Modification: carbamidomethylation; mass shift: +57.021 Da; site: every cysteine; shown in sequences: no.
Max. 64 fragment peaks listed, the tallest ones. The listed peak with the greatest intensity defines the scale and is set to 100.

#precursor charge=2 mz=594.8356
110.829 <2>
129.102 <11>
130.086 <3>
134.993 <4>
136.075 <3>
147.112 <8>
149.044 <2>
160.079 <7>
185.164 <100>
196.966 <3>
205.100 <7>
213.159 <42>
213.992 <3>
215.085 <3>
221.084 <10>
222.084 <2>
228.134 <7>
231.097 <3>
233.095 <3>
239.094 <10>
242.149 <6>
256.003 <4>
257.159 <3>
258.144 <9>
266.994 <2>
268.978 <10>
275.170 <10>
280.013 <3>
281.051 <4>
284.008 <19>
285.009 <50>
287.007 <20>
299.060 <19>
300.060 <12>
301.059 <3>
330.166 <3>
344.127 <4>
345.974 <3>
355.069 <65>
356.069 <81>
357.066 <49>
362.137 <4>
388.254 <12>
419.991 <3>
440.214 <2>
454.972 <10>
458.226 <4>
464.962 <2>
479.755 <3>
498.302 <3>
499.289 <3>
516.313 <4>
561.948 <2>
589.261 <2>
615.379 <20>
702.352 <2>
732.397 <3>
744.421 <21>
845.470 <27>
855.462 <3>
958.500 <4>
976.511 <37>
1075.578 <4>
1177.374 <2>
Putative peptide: LVMTEVQIQK 99%
PTMs: none | Elemental formula: C52H93N13O16S | Precursor mass error: -1.5 ppm | Explained intensity: 43% | Bonds covered: 9 of 9 | Organism: Homo sapiens | Neutral mass: 1187.657 Da | Order not fixed by the main ion series: none
Peak identities:
  147.112 y1
  275.170 y2
  388.254 y3
  516.313 y4
  615.379 y5
  744.421 y6
  845.470 y7
  976.511 y8
  1075.578 y9
  213.159 b2
  129.102 y1-H2O
  130.086 y1-NH3
  257.159 y2-H2O
  258.144 y2-NH3
  498.302 y4-H2O
  499.289 y4-NH3
  958.500 y8-H2O
  479.755 y8-H2O²⁺
  185.164 a2
  330.166 int(TEV)
  344.127 int(MTE-H2O)
  362.137 int(MTE)
  458.226 int(TEVQ)

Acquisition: The sample is from Homo sapiens. Fragmentation method: HCD.